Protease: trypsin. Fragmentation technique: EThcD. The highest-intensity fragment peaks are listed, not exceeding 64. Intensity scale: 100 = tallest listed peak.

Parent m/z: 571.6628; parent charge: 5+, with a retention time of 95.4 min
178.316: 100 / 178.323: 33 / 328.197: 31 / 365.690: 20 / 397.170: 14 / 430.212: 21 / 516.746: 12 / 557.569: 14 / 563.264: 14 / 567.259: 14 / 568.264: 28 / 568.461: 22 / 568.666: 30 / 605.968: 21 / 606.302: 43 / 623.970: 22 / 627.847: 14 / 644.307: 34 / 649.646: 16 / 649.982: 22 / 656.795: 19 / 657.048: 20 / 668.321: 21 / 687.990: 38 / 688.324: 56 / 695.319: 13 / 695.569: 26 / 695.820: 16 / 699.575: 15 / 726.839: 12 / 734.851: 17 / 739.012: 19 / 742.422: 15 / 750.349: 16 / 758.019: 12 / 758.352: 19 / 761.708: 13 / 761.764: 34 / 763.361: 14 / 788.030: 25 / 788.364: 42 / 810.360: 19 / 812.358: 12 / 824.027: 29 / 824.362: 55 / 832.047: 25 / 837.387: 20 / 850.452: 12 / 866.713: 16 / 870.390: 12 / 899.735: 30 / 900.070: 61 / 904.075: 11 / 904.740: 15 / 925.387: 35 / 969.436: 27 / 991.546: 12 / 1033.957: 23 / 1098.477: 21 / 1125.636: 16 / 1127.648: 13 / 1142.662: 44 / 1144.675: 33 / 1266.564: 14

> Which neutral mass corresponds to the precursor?
Multiplying (m/z − 1.00728) by 5 gives a neutral mass of 2853.278 Da.

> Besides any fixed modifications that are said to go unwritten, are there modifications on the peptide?
Negative.

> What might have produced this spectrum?
MVDFGGWDMPLHYGSQVEEHHQVR 99%

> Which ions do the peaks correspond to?
567.26 -> c5+, 605.97 -> y15+++, 606.30 -> y15+++ iso1, 644.31 -> z16+++, 649.65 -> y16+++, 649.98 -> y16+++ iso1, 687.99 -> y17+++, 688.32 -> y17+++ iso1, 726.84 -> z12++, 734.85 -> y12++, 788.03 -> y20+++, 788.36 -> y20+++ iso1, 810.36 -> c7+, 812.36 -> c14++, 824.03 -> c21+++, 824.36 -> c21+++ iso1, 866.71 -> c22+++, 899.74 -> c23+++, 900.07 -> c23+++ iso1, 925.39 -> c8+, 969.44 -> c17++, 1033.96 -> c18++, 1098.48 -> c19++, 1266.56 -> c11+